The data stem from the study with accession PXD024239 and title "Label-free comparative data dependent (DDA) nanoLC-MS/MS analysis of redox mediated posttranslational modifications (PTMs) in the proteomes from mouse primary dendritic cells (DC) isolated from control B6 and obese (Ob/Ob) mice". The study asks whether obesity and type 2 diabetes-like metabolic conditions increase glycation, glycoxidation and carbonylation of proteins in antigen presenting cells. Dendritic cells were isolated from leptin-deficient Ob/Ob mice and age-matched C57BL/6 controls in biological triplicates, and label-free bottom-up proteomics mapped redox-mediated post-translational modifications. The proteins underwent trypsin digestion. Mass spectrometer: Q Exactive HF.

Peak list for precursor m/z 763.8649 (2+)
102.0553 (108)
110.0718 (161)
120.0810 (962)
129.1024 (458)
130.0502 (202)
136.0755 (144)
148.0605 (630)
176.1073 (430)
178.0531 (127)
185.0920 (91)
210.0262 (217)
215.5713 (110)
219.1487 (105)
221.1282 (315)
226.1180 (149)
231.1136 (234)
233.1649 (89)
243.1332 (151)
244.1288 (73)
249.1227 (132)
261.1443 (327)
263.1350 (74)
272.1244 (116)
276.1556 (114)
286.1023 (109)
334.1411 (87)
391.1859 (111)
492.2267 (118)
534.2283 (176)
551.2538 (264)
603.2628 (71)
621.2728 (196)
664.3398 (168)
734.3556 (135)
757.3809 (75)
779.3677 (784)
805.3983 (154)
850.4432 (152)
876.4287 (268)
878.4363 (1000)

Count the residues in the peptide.
Residues: 14.

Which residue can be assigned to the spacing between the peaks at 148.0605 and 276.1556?
It works out to 128.0951, which fits lysine (K) (residue mass 128.0950).

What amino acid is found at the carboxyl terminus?
E, glutamate.

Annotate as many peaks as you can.
148.0605 y1 +E; 276.1556 y2 +K; 391.1859 y3 +D; 492.2267 y4 +T; 621.2728 y5 +E; 734.3556 y6 +I; 805.3983 y7 +A; 876.4287 y8 +A; 249.1227 b2 +FT; 130.0502 y1-H2O; 603.2628 y5-H2O; 231.1136 b2-H2O; 534.2283 b5-H2O; 221.1282 a2; 243.1332 internal IE; 244.1288 internal DK; 102.0553 immonium E; 120.0810 immonium F

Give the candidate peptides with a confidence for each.
FTTSDVAAIETDKE (confidence 99%)